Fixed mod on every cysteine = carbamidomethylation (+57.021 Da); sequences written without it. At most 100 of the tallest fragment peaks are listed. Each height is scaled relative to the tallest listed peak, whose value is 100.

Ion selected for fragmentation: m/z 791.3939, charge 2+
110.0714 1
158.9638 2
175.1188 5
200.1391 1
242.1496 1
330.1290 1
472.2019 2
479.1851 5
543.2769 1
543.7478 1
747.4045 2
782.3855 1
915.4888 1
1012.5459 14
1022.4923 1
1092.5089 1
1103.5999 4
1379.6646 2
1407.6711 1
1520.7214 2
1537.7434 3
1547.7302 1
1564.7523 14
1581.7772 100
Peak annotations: none made
Sequence: unassigned
Measured neutral mass: 1580.773 Da

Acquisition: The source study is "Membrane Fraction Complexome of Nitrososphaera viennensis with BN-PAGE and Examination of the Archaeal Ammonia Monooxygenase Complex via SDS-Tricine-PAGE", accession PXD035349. The sample was obtained from Nitrososphaera viennensis EN76. Recorded for this sample: strain: EN76; material: membrane fraction; medium: freshwater medium with ammonium chloride and pyruvate; setting: continuous bioreactor culture; extract: n-dodecyl-beta-D-maltoside solubilised membrane proteins, gel bands. Proteins were cut into peptides with trypsin. Analysis was carried out on Q Exactive HF. The peak lists were processed by MaxQuant, which moves fragments of known charge to their 1+ m/z.